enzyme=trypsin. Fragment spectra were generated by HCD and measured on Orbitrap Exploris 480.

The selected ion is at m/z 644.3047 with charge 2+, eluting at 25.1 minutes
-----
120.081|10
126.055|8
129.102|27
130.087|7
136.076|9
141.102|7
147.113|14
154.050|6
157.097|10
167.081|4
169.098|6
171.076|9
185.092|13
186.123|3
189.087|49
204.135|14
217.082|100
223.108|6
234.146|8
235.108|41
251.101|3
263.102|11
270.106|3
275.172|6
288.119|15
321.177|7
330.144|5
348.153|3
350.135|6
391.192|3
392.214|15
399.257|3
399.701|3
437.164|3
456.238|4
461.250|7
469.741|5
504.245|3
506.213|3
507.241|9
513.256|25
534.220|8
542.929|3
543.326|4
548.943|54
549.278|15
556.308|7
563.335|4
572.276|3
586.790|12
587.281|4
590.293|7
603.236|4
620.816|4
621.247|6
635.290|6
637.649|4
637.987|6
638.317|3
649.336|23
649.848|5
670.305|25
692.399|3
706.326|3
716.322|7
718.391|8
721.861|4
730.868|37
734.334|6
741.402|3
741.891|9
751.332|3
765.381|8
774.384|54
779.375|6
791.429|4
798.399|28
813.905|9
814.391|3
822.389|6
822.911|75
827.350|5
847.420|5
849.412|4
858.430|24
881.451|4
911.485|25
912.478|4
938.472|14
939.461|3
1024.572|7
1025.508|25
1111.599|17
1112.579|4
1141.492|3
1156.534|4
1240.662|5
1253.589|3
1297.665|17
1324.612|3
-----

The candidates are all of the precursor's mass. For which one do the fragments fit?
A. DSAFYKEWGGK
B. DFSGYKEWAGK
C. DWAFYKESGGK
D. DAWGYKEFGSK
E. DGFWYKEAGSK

(B)
Ion matches (b and y): 4 for A, 16 for B, 4 for C, 5 for D and 5 for E.

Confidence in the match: 99%
Fragment annotation: 147.113: y1; 204.135: y2; 275.172: y3; 461.250: y4; 590.293: y5; 718.391: y6; 881.451: y7; 938.472: y8; 469.741: y8++; 1025.508: y9; 513.256: y9++; 586.790: y10++; 263.102: b2; 350.135: b3; 827.350: b7; 1141.492: b10; 129.102: y1-H2O; 130.087: y1-NH3; 186.123: y2-H2O; 504.245: y9-H2O++; 235.108: a2; 120.081: imm. F; 136.076: imm. Y